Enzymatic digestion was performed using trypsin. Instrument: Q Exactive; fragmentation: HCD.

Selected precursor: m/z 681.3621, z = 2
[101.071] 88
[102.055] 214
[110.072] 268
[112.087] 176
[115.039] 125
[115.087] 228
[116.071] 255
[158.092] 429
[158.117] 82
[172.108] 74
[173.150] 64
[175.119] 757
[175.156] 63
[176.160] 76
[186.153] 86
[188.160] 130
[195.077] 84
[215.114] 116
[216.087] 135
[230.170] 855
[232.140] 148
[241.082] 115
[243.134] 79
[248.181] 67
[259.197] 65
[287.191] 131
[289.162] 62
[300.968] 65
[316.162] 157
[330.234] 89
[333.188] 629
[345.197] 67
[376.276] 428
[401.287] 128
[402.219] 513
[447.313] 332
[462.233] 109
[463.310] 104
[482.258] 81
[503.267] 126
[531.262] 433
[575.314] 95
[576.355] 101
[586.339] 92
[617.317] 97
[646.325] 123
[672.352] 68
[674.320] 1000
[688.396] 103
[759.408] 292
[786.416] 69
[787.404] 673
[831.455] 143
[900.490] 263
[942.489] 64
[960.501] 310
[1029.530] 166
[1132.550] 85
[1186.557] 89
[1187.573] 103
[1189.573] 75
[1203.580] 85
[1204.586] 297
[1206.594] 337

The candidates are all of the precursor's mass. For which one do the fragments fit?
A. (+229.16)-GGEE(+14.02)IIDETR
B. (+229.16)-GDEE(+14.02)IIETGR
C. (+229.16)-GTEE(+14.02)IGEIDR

(+229.16)-GDEE(+14.02)IIETGR, listed as B. Matched b and y ions: 2 for A, 15 for B and 2 for C.

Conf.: fairly confident
Ion assignments: Imm-E (102.055) | Imm-R-NH3 (112.087) | y1-NH3 (158.092) | y1 (175.119) | y2-NH3 (215.114) | cleaved tag (230.170) | y2 (232.140) | internal IE (243.134) | a1 (259.197) | b1 (287.191) | y3-NH3 (316.162) | y3 (333.188) | b2 (402.219) | y4 (462.233) | a3 (503.267) | b3 (531.262) | y5 (575.314) | a4 (646.325) | precursor-H2O++ (672.352) | b4 (674.320) | y6 (688.396) | a5 (759.408) | b5 (787.404) | y7 (831.455) | b6 (900.490) | y8-H2O (942.489) | y8 (960.501) | b7 (1029.530)